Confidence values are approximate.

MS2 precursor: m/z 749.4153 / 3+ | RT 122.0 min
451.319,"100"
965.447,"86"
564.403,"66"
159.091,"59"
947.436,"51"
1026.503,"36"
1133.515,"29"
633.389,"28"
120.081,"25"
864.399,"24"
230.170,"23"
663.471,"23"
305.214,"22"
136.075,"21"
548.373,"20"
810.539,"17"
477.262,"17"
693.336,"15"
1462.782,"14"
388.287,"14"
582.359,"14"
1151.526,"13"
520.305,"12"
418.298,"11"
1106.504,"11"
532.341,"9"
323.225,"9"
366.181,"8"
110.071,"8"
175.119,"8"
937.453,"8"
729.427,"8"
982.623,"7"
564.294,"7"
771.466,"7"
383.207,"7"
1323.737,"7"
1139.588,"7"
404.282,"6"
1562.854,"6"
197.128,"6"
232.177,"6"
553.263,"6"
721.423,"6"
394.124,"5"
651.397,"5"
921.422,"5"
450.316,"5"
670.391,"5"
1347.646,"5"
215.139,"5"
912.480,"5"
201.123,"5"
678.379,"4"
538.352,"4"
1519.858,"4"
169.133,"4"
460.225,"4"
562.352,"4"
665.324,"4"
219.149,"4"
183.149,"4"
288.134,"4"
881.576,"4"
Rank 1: [TMTpro]-GN[Deamidated]SEGNTWLTAFVLK[TMTpro]
Reliability: very strong
Modifications: a TMTpro tag on the N-terminus, deamidation on N2 and a TMTpro tag on K15
Elemental formula: C90[13C]14H162N20[15N]4O30
Share of listed intensity explained: 61%
Cleavages seen: 12 of 14
Protein match: Alpha-2-macroglobulin (A2M, Q7SIH1)
Order not shown by the fragments: G1-N2, G5-N6
Annotation:
y1: 451.319
y2: 564.403
y3: 663.471
y4: 810.539
y5: 881.576
y6: 982.623
b2: 477.262
b3: 564.294
b4: 693.336
b6: 864.399
b7: 965.447
b8: 1151.526
b7-H2O: 947.436
b8-H2O: 1133.515
b10-H2O: 1347.646
a7: 937.453
internal LT-H2O: 197.128
internal LT: 215.139
internal TW: 288.134
imm. F: 120.081
imm. W: 159.091
intact tag: 305.214

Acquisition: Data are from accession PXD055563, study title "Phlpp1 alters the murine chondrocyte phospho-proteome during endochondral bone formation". The sample material stems from Mus musculus. The sample: material: chondrocytes; extract: total protein (unenriched); fraction: 02. For digestion, trypsin was used. Spectra from Orbitrap Fusion Lumos.